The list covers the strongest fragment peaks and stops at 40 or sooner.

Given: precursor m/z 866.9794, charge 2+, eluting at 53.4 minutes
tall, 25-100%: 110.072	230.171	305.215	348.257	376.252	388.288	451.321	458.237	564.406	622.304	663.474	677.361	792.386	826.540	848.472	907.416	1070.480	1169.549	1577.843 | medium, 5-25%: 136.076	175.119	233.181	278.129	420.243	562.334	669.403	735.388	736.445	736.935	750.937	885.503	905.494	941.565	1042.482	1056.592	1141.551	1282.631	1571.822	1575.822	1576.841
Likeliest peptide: [+304.2071]-AWDDDYVLK[+304.2071]
Estimated probability: 99%
Theoretical neutral mass: 1731.9329 Da
Precursor mass error: +6.6 ppm
Explained intensity: 63%
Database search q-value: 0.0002
Protein's organism: Mus musculus
Precursor neutral mass: 1731.944 Da
Order not shown by the fragments: none
Peak assignments:
451.321,y1
564.406,y2
663.474,y3
826.540,y4
941.565,y5
1056.592,y6
376.252,b1
562.334,b2
677.361,b3
792.386,b4
907.416,b5
1070.480,b6
1169.549,b7
1282.631,b8
348.257,a1
1042.482,a6
1141.551,a7
136.076,immonium Y
305.215,tag ion

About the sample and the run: The sample is from Mus musculus. Sample details: material: heart tissue; fraction: 31. Protease for the digest: trypsin. Run on Q Exactive HF, fragmented with HCD.